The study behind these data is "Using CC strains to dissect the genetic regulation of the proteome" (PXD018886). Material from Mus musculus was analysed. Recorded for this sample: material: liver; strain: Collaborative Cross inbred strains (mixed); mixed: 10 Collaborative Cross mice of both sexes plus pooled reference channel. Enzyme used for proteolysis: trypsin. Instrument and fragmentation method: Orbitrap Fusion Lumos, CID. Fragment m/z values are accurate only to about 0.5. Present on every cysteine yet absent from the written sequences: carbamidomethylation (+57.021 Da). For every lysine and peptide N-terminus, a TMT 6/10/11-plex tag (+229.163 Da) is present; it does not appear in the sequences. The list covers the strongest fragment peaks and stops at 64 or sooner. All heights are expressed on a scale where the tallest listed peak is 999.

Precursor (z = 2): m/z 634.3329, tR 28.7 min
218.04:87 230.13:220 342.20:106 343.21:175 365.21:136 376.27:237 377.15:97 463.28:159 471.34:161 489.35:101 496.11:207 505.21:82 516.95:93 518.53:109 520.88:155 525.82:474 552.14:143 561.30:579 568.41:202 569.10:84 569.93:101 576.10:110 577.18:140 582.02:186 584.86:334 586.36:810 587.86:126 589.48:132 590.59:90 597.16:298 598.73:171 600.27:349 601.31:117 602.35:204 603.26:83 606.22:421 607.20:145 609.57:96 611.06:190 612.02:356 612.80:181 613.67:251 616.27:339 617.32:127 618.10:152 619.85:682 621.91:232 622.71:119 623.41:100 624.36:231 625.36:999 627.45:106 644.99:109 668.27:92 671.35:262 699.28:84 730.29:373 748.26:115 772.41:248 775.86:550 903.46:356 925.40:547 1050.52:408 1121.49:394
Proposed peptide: QLSLTMM(+15.99)AQ (medium, 80%); alternatively LQSLTMM(+15.99)AQ (very low, 15%)
The peaks leave doubt about the order of one residue pair.
Interpreted peaks (first sequence):
y2: 218.04
y3: 365.21
b2: 471.34
y4: 496.11
y5: 597.16
precursor-H2O^2: 625.36
b4: 671.35
b5: 772.41
b6: 903.46
b7: 1050.52
b8: 1121.49